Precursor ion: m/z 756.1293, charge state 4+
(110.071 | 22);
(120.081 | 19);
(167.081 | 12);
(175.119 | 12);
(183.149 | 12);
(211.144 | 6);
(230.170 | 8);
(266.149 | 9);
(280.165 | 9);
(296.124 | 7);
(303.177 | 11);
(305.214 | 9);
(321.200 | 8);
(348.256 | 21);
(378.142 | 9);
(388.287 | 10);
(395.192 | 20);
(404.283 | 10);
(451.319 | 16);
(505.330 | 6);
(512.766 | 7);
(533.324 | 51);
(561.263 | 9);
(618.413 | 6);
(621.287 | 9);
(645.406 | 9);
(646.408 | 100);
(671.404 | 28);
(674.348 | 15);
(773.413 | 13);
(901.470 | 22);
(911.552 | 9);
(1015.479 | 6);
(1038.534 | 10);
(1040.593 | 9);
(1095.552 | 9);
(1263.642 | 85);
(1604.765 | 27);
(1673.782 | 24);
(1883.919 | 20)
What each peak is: y1 +R at 175.119, y2 +Q at 303.177, y4 +EE at 561.263, y5 +I at 674.348, y6 +V at 773.413, y7 +Q at 901.470, y8 +H at 1038.534, y9 +G at 1095.552, y11 +PA at 1263.642, y14 +PED at 1604.765, b1 +[TMTpro]-V at 404.283, b2 +E at 533.324, b3 +L at 646.408, b6 +PPA at 911.552, b7 +E at 1040.593, y15-H3PO4 at 1673.782, y17-H3PO4 at 1883.919, a2 at 505.330, a3 at 618.413, internal-LP-CO at 183.149, internal-LP at 211.144, internal-PPA at 266.149, internal-PLS[Phospho] at 378.142, internal-PPAE at 395.192, imm H at 110.071, whole tag at 305.214
Best candidate: [TMTpro]-VELPPAEPLS[Phospho]PEDPAGHQVIEEQR
Certainty: almost certain, 99%
Also possible: -
Mods: a TMTpro tag on the N-terminus and phosphorylation on S10; Calculated mass: 3020.4817 Da; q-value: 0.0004; From protein: Pleckstrin homology-like domain family B member 1 (Phldb1, Q63312); Location: 491-514; Precursor neutral mass: 3020.488 Da

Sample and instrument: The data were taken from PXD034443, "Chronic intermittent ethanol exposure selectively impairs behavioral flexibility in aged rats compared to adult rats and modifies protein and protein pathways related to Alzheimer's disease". The analysed material came from Rattus norvegicus. Experimental condition: material: hippocampus; time: aged (70 weeks old at start); extract: phosphopeptide enrichment; tmt mix: ethanol gavage and water gavage rats; fraction: 4. Digestion: trypsin. Spectra from Q Exactive HF.